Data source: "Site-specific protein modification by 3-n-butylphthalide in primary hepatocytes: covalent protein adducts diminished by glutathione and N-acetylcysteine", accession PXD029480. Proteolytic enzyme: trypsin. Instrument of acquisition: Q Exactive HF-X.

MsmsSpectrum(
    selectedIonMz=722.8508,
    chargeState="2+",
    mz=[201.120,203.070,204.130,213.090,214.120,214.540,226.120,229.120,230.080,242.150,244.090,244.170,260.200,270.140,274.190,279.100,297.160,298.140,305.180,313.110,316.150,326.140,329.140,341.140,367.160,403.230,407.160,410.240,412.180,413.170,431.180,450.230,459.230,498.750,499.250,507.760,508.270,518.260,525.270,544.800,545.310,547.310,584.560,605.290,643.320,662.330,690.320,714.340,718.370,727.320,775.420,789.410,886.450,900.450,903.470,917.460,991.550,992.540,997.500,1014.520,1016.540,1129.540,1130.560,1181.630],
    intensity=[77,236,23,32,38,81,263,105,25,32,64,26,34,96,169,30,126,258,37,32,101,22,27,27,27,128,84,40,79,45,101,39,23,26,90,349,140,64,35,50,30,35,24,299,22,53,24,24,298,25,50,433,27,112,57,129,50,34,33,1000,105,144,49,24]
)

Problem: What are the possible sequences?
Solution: {"DSLDPQALSDEVR": "99%"}

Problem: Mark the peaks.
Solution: 203.070 [b2]; 226.120 [PQ internal]; 229.120 [LD internal]; 274.190 [y2]; 298.140 [b3-H2O]; 316.150 [b3]; 403.230 [y3]; 410.240 [PQAL internal]; 412.180 [DPQA internal]; 413.170 [b4-H2O]; 431.180 [b4]; 450.230 [y8-H2O²⁺]; 459.230 [y8²⁺]; 498.750 [y9-H2O²⁺]; 499.250 [y9-NH3²⁺]; 507.760 [y9²⁺]; 518.260 [y4]; 605.290 [y5]; 714.340 [precursor-NH3²⁺]; 718.370 [y6]; 727.320 [b7]; 789.410 [y7]; 900.450 [y8-NH3]; 917.460 [y8]; 997.500 [y9-NH3]; 1014.520 [y9]; 1129.540 [y10]

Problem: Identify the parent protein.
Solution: Apolipoprotein A-V (Apoa5, Q9QUH3), residues 267 to 279.

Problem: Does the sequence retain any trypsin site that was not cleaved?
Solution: No, none.

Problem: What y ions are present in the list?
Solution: y2, y3, y4, y5, y6, y7, y8, y9 and y10.